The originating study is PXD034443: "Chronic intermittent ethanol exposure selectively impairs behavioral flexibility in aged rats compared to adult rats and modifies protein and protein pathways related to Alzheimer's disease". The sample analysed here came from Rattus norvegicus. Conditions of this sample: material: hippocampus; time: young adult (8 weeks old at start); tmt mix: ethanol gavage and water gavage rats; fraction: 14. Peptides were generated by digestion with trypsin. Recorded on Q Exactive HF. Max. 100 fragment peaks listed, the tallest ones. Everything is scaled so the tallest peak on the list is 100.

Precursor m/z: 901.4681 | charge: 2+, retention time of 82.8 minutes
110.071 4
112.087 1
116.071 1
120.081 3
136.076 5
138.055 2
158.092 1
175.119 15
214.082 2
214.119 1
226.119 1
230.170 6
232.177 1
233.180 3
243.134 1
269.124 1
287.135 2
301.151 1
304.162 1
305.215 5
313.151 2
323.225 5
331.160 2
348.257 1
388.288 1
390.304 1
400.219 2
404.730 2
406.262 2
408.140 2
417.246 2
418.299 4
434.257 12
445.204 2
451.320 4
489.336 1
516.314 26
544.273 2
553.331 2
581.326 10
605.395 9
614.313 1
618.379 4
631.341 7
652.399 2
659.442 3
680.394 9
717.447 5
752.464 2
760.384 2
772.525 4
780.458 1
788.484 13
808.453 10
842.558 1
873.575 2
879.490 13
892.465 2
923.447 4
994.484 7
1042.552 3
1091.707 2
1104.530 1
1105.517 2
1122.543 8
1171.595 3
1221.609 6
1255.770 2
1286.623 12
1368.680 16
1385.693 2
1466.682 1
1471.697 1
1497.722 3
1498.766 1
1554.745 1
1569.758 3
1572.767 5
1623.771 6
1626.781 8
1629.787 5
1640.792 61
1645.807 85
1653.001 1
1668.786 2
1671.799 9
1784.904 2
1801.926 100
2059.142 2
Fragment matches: 175.119: y_1; 304.162: y_2; 417.246: y_3; 516.314: y_4; 631.341: y_5; 760.384: y_6; 923.447: y_7; 994.484: y_8; 1122.543: y_9; 1221.609: y_10; 1368.680: y_11; 434.257: b_1; 581.326: b_2; 680.394: b_3; 808.453: b_4; 879.490: b_5; 1042.552: b_6; 1171.595: b_7; 1286.623: b_8; 1385.693: b_9; 1498.766: b_10; 158.092: y_1-NH3; 287.135: y_2-NH3; 400.219: y_3-NH3; 614.313: y_5-NH3; 1104.530: y_9-H2O; 1105.517: y_9-NH3; 406.262: a_1; 553.331: a_2; 652.399: a_3; 780.458: a_4; 892.465: prec-H2O^2; 1801.926: prec; 408.140: int. YED; 112.087: imm R-NH3; 120.081: imm F; 136.076: imm Y; 305.215: cleaved tag
Suggested sequence: [TMTpro]-EFVQAYEDVLER [high, 99%]
Molecular formula: C75[13C]7H125N17[15N]2O26
Calculated monoisotopic mass: 1800.9219 Da
From protein: Microtubule-actin crosslinking factor 1 (Macf1, A0A8I6AAP8)
Species: Rattus norvegicus
Precursor neutral mass: 1800.922 Da
Order not shown by the fragments: none